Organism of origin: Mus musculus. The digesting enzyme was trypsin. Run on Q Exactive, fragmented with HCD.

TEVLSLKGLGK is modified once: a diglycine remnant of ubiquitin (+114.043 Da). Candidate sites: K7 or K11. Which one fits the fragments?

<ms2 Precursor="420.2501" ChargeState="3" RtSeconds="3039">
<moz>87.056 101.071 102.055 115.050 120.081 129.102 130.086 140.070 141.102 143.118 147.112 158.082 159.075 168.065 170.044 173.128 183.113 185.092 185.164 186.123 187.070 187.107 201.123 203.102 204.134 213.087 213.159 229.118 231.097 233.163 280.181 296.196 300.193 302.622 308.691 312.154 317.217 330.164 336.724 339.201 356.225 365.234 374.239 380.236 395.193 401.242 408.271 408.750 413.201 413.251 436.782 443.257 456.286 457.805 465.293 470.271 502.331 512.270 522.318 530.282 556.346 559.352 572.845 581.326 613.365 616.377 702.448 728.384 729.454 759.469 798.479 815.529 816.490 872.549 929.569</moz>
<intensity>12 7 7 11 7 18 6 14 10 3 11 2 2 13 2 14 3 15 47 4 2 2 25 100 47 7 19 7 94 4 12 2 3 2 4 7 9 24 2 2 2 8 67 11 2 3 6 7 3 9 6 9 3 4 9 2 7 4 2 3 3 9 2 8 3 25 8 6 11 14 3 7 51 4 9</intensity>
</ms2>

The site turns out to be K7: TEVLSLK[+114.0429]GLGK. Agreement with y(1) at 147.112, y(2) at 204.134 and y(4) at 374.239 is found for K7 but not for K11.

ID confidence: 99%
What each peak is: 147.11 (y(1)) | 204.13 (y(2)) | 317.22 (y(3)) | 374.24 (y(4)) | 616.38 (y(5)) | 308.69 (y(5)^2+) | 729.45 (y(6)) | 365.23 (y(6)^2+) | 816.49 (y(7)) | 408.75 (y(7)^2+) | 929.57 (y(8)) | 465.29 (y(8)^2+) | 231.10 (b(2)) | 330.16 (b(3)) | 530.28 (b(5)) | 129.10 (y(1)-H2O) | 130.09 (y(1)-NH3) | 186.12 (y(2)-H2O) | 187.11 (y(2)-NH3) | 300.19 (y(3)-NH3) | 356.23 (y(4)-H2O) | 798.48 (y(7)-H2O) | 456.29 (y(8)-H2O^2+) | 213.09 (b(2)-H2O) | 312.15 (b(3)-H2O) | 512.27 (b(5)-H2O) | 203.10 (a(2)) | 173.13 (int LS-CO) | 183.11 (int LS-H2O) | 185.16 (int VL-CO) | 201.12 (int LS) | 213.16 (int VL) | 229.12 (int EV) | 413.25 (int LK[+114.0429]G) | 443.26 (int SLK[+114.0429]) | 470.27 (int K[+114.0429]GLG) | 556.35 (int LSLK[+114.0429]) | 102.06 (Imm-E)